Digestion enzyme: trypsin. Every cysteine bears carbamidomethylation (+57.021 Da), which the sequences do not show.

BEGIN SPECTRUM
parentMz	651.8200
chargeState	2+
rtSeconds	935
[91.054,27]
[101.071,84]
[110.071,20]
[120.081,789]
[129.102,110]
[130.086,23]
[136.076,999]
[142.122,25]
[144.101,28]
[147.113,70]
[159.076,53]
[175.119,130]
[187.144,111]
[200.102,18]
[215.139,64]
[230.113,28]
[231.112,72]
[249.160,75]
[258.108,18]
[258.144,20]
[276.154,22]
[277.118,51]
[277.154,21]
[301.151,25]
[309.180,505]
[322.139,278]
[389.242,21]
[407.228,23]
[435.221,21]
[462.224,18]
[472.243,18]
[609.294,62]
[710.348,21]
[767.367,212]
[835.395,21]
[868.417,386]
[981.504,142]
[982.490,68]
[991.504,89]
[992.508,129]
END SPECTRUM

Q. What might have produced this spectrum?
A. TGYITGTFTADR (99%)

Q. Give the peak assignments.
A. 175.12 is y(1), 462.22 is y(4), 609.29 is y(5), 710.35 is y(6), 767.37 is y(7), 868.42 is y(8), 981.50 is y(9), 159.08 is b(2), 322.14 is b(3), 435.22 is b(4), 407.23 is a(4), 187.14 is int(IT-CO), 215.14 is int(IT), 249.16 is int(YI-CO), 277.15 is int(YI), 120.08 is imm(F), 136.08 is imm(Y)

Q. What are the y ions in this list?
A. y1, y4, y5, y6, y7, y8 and y9.

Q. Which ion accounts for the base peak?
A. For m/z 136.076, the assignment is imm(Y): the immonium ion of tyrosine.

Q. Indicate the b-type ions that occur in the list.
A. b2, b3 and b4.